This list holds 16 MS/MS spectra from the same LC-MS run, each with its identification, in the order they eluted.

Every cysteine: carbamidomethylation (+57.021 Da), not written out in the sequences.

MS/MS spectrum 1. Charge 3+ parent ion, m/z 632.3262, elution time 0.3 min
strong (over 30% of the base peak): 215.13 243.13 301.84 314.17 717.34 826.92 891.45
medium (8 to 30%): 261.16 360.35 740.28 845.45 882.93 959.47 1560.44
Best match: IEAVKEEHNKLDNNNK [probable]
Backbone bonds with an ion: 6 of 15 | Protein: BZIP transcription factor (SMACR_01486, A0A8S8ZRY2) | Residues: 119-134
Annotation: 826.92 = y14^2, 243.13 = b2, 717.34 = y6, 314.17 = b3, 891.45 = y15^2, 882.93 = y15-17^2, 845.45 = y7, 261.16 = y2

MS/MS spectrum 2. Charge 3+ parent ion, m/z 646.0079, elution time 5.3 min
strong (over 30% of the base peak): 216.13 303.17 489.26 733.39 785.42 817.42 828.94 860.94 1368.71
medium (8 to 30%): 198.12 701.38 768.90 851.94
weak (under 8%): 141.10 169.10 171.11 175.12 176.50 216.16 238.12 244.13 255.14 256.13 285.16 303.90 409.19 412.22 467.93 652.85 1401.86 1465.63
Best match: SKSPAPPGTRPPKPESM[Oxidation]R [probable]
Backbone bonds with an ion: 8 of 17 | Protein: Adenylyl cyclase-associated protein (SMACR_01847, A0A8S9A8E0) | Residues: 344-361
Annotation: 817.42 = y15^2, 828.94 = y16-64^2, 733.39 = y13^2, 860.94 = y16^2, 216.13 = b2, 1368.71 = y12, 303.17 = b3, 701.38 = y13-64^2, 768.90 = y14^2, 851.94 = y16-18^2, 198.12 = b2-18, 285.16 = b3-18, 412.22 = b9^2, 409.19 = y3, 175.12 = y1, 256.13 = int. SPA, 238.12 = int. SPA-18, 169.10 = int. PA

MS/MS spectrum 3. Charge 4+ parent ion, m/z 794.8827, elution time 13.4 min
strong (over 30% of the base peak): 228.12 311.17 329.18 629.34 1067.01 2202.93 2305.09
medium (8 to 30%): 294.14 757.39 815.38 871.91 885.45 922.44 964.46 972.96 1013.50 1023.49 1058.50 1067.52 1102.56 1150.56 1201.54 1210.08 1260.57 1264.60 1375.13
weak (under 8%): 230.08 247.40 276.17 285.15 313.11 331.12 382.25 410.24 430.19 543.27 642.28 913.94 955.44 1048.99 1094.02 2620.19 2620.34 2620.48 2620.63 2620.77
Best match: VQTVDNTNTASTTTLNNHNHQQQPQQTR [secure]
Backbone bonds with an ion: 18 of 27 | Protein: RGP1 protein (SMACR_06764, A0A8S8ZNN2) | Residues: 605-632
Annotation: 629.34 = y5, 1067.01 = y18^2, 2305.09 = y20, 311.17 = b3-18, 329.18 = b3, 1013.50 = y8, 1150.56 = y9, 1201.54 = b22-18^2, 972.96 = y16^2, 922.44 = y15^2, 885.45 = y7, 1023.49 = y17^2, 1264.60 = y10, 871.91 = y14^2, 757.39 = y6, 815.38 = y13^2, 1058.50 = y18-17^2, 964.46 = y16-17^2, 1375.13 = y24^2, 1210.08 = y21^2, 230.08 = int. DN, 955.44 = b9-18, 410.24 = b4-18, 1094.02 = y19-17^2, 331.12 = int. DNT, 913.94 = y15-17^2, 313.11 = int. DNT-18, 543.27 = b5, 276.17 = y2, 430.19 = int. TVDN

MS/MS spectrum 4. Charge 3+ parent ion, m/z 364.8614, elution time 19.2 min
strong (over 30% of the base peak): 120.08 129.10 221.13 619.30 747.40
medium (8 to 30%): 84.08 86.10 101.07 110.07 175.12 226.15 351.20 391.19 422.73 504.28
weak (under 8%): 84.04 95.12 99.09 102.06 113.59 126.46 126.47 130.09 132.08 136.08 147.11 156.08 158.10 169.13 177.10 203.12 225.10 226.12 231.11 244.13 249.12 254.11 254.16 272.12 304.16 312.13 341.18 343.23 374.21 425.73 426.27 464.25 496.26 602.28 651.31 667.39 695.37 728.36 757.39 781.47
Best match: TFPKDLSER [secure]
Backbone bonds with an ion: 8 of 8
Annotation: 221.13 = a2, 619.30 = y5, 747.40 = y6, 120.08 = immonium F, 504.28 = y4, 422.73 = y7^2, 84.08 = immonium K-17, 175.12 = y1, 391.19 = y3, 226.15 = int. PK, 86.10 = immonium L/I, 341.18 = int. PKD, 249.12 = b2, 84.04 = immonium E-18, 304.16 = y2, 102.06 = immonium E, 496.26 = y8^2, 602.28 = y5-17, 244.13 = y4-17^2, 231.11 = b2-18

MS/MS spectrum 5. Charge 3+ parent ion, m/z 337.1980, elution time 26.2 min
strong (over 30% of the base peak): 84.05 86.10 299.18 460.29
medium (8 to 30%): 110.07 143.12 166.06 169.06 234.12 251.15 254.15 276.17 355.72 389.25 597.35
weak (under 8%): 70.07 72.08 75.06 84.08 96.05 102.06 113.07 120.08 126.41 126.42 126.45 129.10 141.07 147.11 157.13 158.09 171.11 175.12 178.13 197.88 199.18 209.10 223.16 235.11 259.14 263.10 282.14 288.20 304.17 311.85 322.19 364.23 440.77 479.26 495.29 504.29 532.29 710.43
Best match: EGILHAITR [secure]
Backbone bonds with an ion: 7 of 8 | Protein: 1-phosphatidylinositol 4-kinase (SMACR_04234, A0A8S8ZMG2) | Residues: 599-607
Annotation: 86.10 = immonium L/I, 460.29 = y4, 84.05 = immonium E-18, 299.18 = y5^2, 110.07 = immonium H, 251.15 = int. LH, 143.12 = int. GI-28, 355.72 = y6^2, 597.35 = y5, 389.25 = y3, 276.17 = y2, 169.06 = b2-18, 209.10 = int. HA, 223.16 = int. LH-28, 175.12 = y1, 710.43 = y6, 171.11 = int. GI, 322.19 = int. LHA, 102.06 = a1, 259.14 = y2-17, 532.29 = b5-18, 440.77 = y8^2, 364.23 = int. ILH, 158.09 = y1-17, 282.14 = b3-18

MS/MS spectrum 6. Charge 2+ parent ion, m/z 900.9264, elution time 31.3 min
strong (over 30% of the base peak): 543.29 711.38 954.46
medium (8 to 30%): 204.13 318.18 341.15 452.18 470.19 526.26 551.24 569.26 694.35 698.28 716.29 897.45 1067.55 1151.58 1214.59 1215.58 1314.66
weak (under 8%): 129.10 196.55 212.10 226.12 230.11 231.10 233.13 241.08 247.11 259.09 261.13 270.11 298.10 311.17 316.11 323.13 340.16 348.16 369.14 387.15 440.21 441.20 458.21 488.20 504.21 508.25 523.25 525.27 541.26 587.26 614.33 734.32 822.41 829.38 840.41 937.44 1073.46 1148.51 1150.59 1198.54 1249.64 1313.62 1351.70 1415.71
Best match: EEGATVM[Oxidation]LGGEPAPQNGK [secure]
Backbone bonds with an ion: 14 of 17 | Protein: aldehyde dehydrogenase (NAD(+)) (SMACR_06449, A0A8S8ZH80) | Residues: 408-425
Annotation: 543.29 = y5, 711.38 = y7, 954.46 = y10, 1067.55 = y11, 470.19 = b5-18, 526.26 = y5-17, 569.26 = b6-18, 318.18 = y3, 1214.59 = y12, 897.45 = y9, 716.29 = b7-18, 694.35 = y7-17, 341.15 = int. GGEP, 204.13 = y2, 298.10 = b3-18, 1150.59 = y12-64, 369.14 = b4-18, 241.08 = b2-18, 840.41 = y8, 508.25 = int. PAPQN, 212.10 = int. GAT-18, 316.11 = b3, 937.44 = y10-17, 525.27 = y11-18^2, 348.16 = int. TVM[Oxidation], 231.10 = a2, 261.13 = int. M[Oxidation]L, 247.11 = int. VM[Oxidation], 340.16 = int. PQN, 226.12 = int. PQ, 440.21 = y9-18^2, 230.11 = int. GAT, 488.20 = b5, 614.33 = y6, 829.38 = b8-18, 259.09 = b2, 587.26 = b6, 129.10 = y1-18, 387.15 = b4, 822.41 = y8-18, 233.13 = int. M[Oxidation]L-28

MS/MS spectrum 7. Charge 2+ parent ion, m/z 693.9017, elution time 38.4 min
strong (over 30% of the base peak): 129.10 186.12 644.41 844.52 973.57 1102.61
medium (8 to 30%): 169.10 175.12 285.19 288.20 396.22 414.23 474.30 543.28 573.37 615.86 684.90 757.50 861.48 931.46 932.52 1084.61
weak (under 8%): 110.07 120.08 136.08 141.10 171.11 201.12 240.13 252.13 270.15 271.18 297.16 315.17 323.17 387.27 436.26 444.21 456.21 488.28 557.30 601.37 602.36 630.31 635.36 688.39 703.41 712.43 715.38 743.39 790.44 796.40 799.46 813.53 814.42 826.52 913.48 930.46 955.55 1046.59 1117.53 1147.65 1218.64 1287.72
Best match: VGKEESLAVSVLR [secure]
Backbone bonds with an ion: 12 of 12 | Protein: HECT-type E3 ubiquitin transferase (SMACR_06263, A0A8S8ZDN5) | Residues: 1799-1811
Annotation: 1102.61 = y10, 973.57 = y9, 844.52 = y8, 129.10 = a2, 644.41 = y6, 186.12 = int. GK, 414.23 = b4, 757.50 = y7, 474.30 = y4, 573.37 = y5, 615.86 = y11^2, 175.12 = y1, 543.28 = b5, 285.19 = b3, 396.22 = b4-18, 1084.61 = y10-18, 684.90 = prec-18^2, 288.20 = y2, 297.16 = int. GKE-18, 315.17 = int. GKE, 630.31 = b6, 814.42 = b8, 743.39 = b7, 444.21 = int. GKEE, 1287.72 = y12, 171.11 = int. AV, 271.18 = y2-17, 201.12 = int. SL, 387.27 = y3, 826.52 = y8-18, 635.36 = y12-18^2

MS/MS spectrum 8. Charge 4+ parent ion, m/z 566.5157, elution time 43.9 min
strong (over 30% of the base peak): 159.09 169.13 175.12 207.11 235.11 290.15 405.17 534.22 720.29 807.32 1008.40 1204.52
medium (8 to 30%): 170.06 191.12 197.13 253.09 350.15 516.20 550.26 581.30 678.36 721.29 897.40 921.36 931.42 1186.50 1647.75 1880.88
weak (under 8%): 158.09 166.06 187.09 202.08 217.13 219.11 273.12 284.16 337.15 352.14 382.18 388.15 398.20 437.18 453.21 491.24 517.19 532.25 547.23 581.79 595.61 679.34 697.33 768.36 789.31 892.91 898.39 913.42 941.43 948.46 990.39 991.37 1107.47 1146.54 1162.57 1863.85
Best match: YAFPHDSLKPVSNSWEDDR [secure]
Backbone bonds with an ion: 15 of 18 | Protein: alpha-1,2-Mannosidase (SMACR_03884, A0A8S8ZS51) | Residues: 90-108
Annotation: 290.15 = y2, 534.22 = y4, 159.09 = immonium W, 207.11 = a2, 1204.52 = y10, 720.29 = y5, 235.11 = b2, 175.12 = y1, 807.32 = y6, 405.17 = y3, 169.13 = int. PV-28, 1008.40 = y8, 931.42 = b8, 516.20 = y4-18, 197.13 = int. PV, 678.36 = int. PHDSLK, 921.36 = y7, 191.12 = int. AF-28, 253.09 = int. HD, 350.15 = int. PHD, 550.26 = int. PHDSL, 1647.75 = y14, 1186.50 = y10-18, 595.61 = y15^3, 453.21 = int. HDSL, 1107.47 = y9, 382.18 = b3, 284.16 = int. PVS, 1863.85 = y16-18, 991.37 = y8-17, 352.14 = y5-17^2, 437.18 = int. PHDS, 273.12 = y2-17, 158.09 = y1-17, 398.20 = int. PVSN, 913.42 = b8-18, 517.19 = y4-17, 990.39 = y8-18, 892.91 = y15^2, 789.31 = y6-18, 219.11 = int. AF, 388.15 = y3-17, 941.43 = y16^2, 202.08 = int. SN

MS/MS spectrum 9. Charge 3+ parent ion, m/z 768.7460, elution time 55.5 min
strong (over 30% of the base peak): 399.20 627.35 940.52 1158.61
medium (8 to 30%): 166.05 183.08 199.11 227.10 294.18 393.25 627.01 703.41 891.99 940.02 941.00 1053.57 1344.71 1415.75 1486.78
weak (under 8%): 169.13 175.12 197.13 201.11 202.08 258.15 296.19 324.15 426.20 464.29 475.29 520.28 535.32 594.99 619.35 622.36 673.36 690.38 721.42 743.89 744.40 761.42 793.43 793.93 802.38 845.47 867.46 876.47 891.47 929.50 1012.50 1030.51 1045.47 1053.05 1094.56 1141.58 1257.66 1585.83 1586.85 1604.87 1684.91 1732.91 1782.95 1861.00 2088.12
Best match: AQPEPPVVAASVPSEVRDSLQK [secure]
Backbone bonds with an ion: 12 of 21 | Protein: Uncharacterized protein (SMACR_06292, A0A8S8ZWH9) | Residues: 569-590
Annotation: 1158.61 = y10, 940.02 = y18^2, 183.08 = b2-17, 1415.75 = y13, 1344.71 = y12, 1486.78 = y14, 393.25 = int. PPVV, 294.18 = int. PPV, 1861.00 = y18-18, 535.32 = int. PPVVAA, 619.35 = int. PEPPVV, 464.29 = int. PPVVA, 1053.05 = y20^2, 1257.66 = y11, 845.47 = y7, 1030.51 = b11-17, 1141.58 = y10-17, 891.47 = y17^2, 475.29 = y4, 1585.83 = y15, 1684.91 = y16, 324.15 = int. PEP, 2088.12 = y20-17, 426.20 = b4, 520.28 = int. PEPPV, 793.43 = y15^2, 296.19 = int. PVV, 258.15 = y2-17, 743.89 = y14^2

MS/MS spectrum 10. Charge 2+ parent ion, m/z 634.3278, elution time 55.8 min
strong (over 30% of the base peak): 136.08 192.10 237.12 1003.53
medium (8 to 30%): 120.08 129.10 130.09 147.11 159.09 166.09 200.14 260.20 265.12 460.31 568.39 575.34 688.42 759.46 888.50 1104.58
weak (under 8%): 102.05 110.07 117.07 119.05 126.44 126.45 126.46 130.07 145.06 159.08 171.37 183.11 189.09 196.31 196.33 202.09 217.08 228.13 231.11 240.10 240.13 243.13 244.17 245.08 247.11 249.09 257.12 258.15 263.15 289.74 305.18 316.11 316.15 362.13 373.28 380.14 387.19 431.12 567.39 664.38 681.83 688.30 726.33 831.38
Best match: YTDEALDSLIK [secure]
Backbone bonds with an ion: 10 of 10 | Protein: eIF-2-alpha kinase activator GCN1 (SMACR_07644, A0A8S8ZWV6) | Residues: 1586-1596
Annotation: 136.08 = immonium Y, 237.12 = a2, 1003.53 = y9, 759.46 = y7, 1104.58 = y10, 688.42 = y6, 265.12 = b2, 460.31 = y4, 888.50 = y8, 147.11 = y1, 575.34 = y5, 129.10 = y1-18, 130.09 = y1-17, 260.20 = y2, 217.08 = int. TD, 245.08 = int. DE, 362.13 = b3-18, 247.11 = b2-18, 102.05 = immonium E, 316.11 = int. DEA, 373.28 = y3, 380.14 = b3, 316.15 = int. LDS, 387.19 = int. ALDS, 189.09 = int. TD-28

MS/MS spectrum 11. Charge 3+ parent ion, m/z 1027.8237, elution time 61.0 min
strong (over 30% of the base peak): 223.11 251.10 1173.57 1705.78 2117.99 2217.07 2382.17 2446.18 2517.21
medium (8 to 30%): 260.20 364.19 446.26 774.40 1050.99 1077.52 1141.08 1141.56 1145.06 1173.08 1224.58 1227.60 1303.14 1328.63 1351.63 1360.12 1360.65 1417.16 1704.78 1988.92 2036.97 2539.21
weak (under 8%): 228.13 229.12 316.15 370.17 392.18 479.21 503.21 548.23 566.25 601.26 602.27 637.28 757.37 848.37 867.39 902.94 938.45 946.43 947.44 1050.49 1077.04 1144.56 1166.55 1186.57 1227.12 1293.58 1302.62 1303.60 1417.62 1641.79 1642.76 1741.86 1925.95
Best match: SYIDSATGAVQNAVGNIM[Oxidation]GNRGDQAEGELK [probable]
Backbone bonds with an ion: 9 of 29 | Protein: CsbD-like domain-containing protein (SMACR_07519, A0A8S8ZYG0) | Residues: 11-40
Annotation: 223.11 = a2, 251.10 = b2, 2117.99 = b21-18, 1705.78 = y16 iso1, 446.26 = y4, 1360.65 = b14-17, 1704.78 = y16, 774.40 = y7, 260.20 = y2, 364.19 = b3, 566.25 = b5, 848.37 = b9-18, 479.21 = b4, 548.23 = b5-18, 947.44 = b10-18, 757.37 = y7-17, 228.13 = int. GAV, 1050.49 = y20-17^2, 316.15 = int. IDS, 637.28 = b6

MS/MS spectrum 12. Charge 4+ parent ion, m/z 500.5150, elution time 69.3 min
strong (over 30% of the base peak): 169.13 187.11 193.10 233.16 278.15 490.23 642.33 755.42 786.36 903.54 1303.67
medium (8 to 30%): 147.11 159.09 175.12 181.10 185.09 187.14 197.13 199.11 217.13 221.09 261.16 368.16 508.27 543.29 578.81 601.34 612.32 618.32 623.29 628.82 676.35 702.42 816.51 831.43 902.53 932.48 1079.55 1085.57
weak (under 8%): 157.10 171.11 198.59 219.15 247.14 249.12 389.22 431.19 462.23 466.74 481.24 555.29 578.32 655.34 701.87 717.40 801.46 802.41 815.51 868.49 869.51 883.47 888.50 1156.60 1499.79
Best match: GYFIQPTIFTNVKPDMK [secure]
Backbone bonds with an ion: 11 of 16 | Protein: Aldehyde dehydrogenase (SMACR_08869, A0A8S8ZEQ2) | Residues: 376-392
Annotation: 193.10 = a2, 278.15 = y2, 490.23 = y4, 1079.55 = y9, 221.09 = b2, 368.16 = b3, 147.11 = y1, 932.48 = y8, 618.32 = y5, 831.43 = y7, 389.22 = int. FIQ, 481.24 = b4, 462.23 = int. FTNV, 466.74 = y8^2, 717.40 = y6

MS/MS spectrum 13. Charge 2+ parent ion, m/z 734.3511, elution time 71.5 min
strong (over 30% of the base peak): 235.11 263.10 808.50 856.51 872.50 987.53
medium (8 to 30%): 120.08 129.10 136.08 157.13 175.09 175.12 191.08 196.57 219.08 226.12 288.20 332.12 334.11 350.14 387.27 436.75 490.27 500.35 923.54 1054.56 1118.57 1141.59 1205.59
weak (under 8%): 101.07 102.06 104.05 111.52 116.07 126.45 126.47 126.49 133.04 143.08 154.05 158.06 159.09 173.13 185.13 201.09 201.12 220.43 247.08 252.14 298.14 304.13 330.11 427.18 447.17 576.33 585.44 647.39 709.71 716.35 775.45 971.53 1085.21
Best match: DFSMDPQM[Oxidation]IVIR [secure]
Backbone bonds with an ion: 10 of 11 | Protein: Eukaryotic translation initiation factor 2 subunit gamma (SMACR_00630, A0A8S8ZV65) | Residues: 291-302
Annotation: 872.50 = y7, 808.50 = y7-64, 235.11 = a2, 263.10 = b2, 987.53 = y8, 350.14 = b3, 332.12 = b3-18, 923.54 = y8-64, 120.08 = immonium F, 175.12 = y1, 436.75 = y7^2, 387.27 = y3, 288.20 = y2, 334.11 = int. SMD, 1118.57 = y9, 500.35 = y4, 1205.59 = y10, 219.08 = int. SM, 226.12 = int. PQ, 191.08 = int. SM-28, 775.45 = y6, 101.07 = immonium Q, 647.39 = y5, 104.05 = immonium M, 247.08 = int. MD

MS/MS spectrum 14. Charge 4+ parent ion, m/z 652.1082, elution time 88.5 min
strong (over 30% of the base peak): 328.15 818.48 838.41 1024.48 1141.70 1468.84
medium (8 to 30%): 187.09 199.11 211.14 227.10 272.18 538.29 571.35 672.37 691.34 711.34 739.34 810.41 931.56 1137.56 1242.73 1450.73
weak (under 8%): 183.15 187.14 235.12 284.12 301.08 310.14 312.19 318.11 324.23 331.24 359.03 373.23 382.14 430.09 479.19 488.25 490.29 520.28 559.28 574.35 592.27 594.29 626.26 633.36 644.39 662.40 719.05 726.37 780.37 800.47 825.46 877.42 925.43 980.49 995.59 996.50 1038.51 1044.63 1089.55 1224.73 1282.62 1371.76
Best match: FPHEDLVWLPETPIIPFKDAIK [secure]
Backbone bonds with an ion: 12 of 21 | Protein: aspartate--tRNA ligase (SMACR_03897, A0A8S8ZSB5) | Residues: 392-413
Annotation: 818.48 = y7, 1141.70 = y10, 838.41 = b7, 1468.84 = y13, 328.15 = int. PET, 1024.48 = b8, 227.10 = int. PE, 672.37 = int. PFKDAI, 1242.73 = y11, 931.56 = y8, 538.29 = int. PETPI, 199.11 = int. TP, 739.34 = b6, 211.14 = int. LP, 711.34 = a6, 691.34 = int. PHEDLV, 1137.56 = b9, 571.35 = y10^2, 479.19 = int. PHED, 592.27 = int. PHEDL, 235.12 = int. PH, 324.23 = int. PII, 382.14 = int. HED, 559.28 = int. PFKDA, 574.35 = y5, 331.24 = y3, 373.23 = int. PFK, 312.19 = int. TPI, 1044.63 = y9, 800.47 = y7-18, 626.26 = b5, 1224.73 = y11-18, 488.25 = int. PFKD, 490.29 = y13^3, 996.50 = a8, 310.14 = int. PET-18

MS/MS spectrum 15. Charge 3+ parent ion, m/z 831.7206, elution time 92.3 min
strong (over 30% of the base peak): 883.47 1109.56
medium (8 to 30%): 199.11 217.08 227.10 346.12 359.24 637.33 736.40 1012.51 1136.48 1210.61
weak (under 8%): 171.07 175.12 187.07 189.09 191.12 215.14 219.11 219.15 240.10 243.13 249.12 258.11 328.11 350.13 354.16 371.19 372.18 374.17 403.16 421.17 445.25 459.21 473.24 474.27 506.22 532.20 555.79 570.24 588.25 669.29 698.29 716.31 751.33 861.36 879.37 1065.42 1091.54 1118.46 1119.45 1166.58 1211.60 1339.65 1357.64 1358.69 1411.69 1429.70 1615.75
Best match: SEELEQYGEAFTPEFVYDAIR [secure]
Backbone bonds with an ion: 16 of 20 | Protein: ubiquitinyl hydrolase 1 (SMACR_12609, A0A8S8ZXM1) | Residues: 616-636
Annotation: 1109.56 = y9, 883.47 = y7, 637.33 = y5, 736.40 = y6, 1012.51 = y8, 227.10 = int. PE, 346.12 = b3, 359.24 = y3, 217.08 = b2, 1210.61 = y10, 1136.48 = b10, 199.11 = int. TP, 374.17 = int. PEF, 189.09 = a2, 258.11 = int. EQ, 474.27 = y4, 175.12 = y1, 716.31 = b6, 879.37 = b7, 459.21 = b4, 588.25 = b5, 187.07 = int. GE, 350.13 = int. YGE, 243.13 = int. EL, 861.36 = b7-18, 570.24 = b5-18, 473.24 = int. PEFV, 249.12 = int. FT, 1411.69 = y12-17, 421.17 = int. EQY, 1119.45 = b10-17, 371.19 = int. LEQ, 240.10 = int. EQ-18, 372.18 = int. EEL, 328.11 = b3-18, 1118.46 = b10-18, 403.16 = int. EQY-18, 215.14 = int. EL-28, 191.12 = int. AF-28, 751.33 = int. PEFVYD, 354.16 = int. EEL-18, 219.11 = int. AF

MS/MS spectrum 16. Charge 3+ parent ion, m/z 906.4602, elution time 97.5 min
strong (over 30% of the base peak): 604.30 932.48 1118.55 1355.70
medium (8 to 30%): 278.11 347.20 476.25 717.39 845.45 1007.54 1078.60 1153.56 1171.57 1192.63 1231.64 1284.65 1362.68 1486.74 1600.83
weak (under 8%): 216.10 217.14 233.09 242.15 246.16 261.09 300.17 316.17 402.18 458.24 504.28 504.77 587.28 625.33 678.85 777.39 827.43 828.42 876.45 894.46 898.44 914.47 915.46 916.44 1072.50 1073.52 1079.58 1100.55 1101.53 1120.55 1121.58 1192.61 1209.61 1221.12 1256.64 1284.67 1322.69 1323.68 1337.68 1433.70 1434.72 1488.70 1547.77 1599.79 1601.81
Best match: YNPATITHSSVLAMLWSQIQETAR [secure]
Backbone bonds with an ion: 15 of 23 | Protein: DEAD/DEAH box helicase (SMACR_01134, A0A8S8ZM46) | Residues: 628-651
Annotation: 1118.55 = y9, 932.48 = y8, 1355.70 = b13, 604.30 = y5, 717.39 = y6, 845.45 = y7, 1231.64 = y10, 1171.57 = b11, 1486.74 = b14, 476.25 = y4, 1153.56 = b11-18, 278.11 = b2, 1284.65 = b12, 347.20 = y3, 1362.68 = y11, 246.16 = y2, 1337.68 = b13-18, 915.46 = y8-17, 1101.53 = y9-17, 828.42 = y7-17, 587.28 = y5-17, 1072.50 = b10, 261.09 = b2-17, 1100.55 = y9-18, 1121.58 = b20^2, 316.17 = int. LAM, 216.10 = int. SQ, 914.47 = y8-18, 458.24 = y4-18, 827.43 = y7-18, 1433.70 = y12, 402.18 = int. WSQ, 300.17 = int. LW, 242.15 = int. QI, 898.44 = b8

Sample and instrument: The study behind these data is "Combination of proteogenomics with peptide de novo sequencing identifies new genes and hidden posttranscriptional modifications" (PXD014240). The sample is from Sordaria macrospora. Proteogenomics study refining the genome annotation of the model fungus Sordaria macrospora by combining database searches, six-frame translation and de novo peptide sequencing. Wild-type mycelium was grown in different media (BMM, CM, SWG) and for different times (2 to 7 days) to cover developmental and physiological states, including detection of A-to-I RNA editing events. Recorded for this sample: strain: R19027 (wild type); genotype: wild type; genome: PRJNA391581; material: mycelium; time: 7 days; medium: BMM liquid medium; method: trypsin digestion, pH 8. Digestion: trypsin.